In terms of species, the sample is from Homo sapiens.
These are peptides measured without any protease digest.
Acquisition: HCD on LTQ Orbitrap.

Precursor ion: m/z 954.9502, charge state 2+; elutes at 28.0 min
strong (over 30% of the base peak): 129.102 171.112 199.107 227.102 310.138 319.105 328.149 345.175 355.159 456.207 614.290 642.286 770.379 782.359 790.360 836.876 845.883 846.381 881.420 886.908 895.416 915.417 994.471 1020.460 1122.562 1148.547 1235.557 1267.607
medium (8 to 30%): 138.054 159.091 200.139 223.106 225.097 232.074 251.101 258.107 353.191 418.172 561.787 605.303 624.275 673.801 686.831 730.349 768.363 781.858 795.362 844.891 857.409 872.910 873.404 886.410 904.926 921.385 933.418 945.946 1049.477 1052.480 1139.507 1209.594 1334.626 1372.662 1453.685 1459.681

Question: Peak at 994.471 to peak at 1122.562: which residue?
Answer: The spacing comes out at 128.091. That corresponds to lysine (K), residue mass 128.095.

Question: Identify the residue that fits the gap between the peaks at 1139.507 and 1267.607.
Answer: The peaks are 128.100 apart, matching lysine (K) with residue mass 128.095.

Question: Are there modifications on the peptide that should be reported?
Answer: No, none.

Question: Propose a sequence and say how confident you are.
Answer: {"TPEQWKSHKSYSCQVT": "99%"}

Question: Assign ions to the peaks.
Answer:
159.091  immonium W
171.112  a2
199.107  b2
223.106  internal-SY-CO
225.097  internal-SH
227.102  internal-PE
232.074  internal-CQ
251.101  internal-SY
258.107  internal-EQ
310.138  b3-H2O
319.105  internal-SCQ
328.149  b3
353.191  internal-KSH
355.159  internal-PEQ
418.172  internal-SCQV
456.207  b4
561.787  b9²⁺
605.303  b10²⁺
614.290  a5
624.275  b5-H2O
642.286  b5
686.831  b11²⁺
730.349  b12²⁺
770.379  b6
781.858  b13²⁺
782.359  b13²⁺ M+1
836.876  b14-H2O²⁺
845.883  b14²⁺
846.381  b14²⁺ M+1
857.409  b7
886.410  b15-H2O²⁺
886.908  b15-NH3²⁺
895.416  b15²⁺
915.417  y8
945.946  precursor-H2O²⁺
994.471  b8
1052.480  y9
1122.562  b9
1139.507  y10
1209.594  b10
1267.607  y11
1372.662  b11
1453.685  y12
1459.681  b12

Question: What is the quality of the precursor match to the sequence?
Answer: Theoretical m/z 954.9491; mass error +1.2 ppm.

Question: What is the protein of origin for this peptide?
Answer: Immunoglobulin lambda constant 3 (IGLC3, P0DOY3), residues 75 to 90.

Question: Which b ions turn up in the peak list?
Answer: b2, b3, b4, b5, b6, b7, b8, b9, b10, b11, b12, b13, b14 and b15.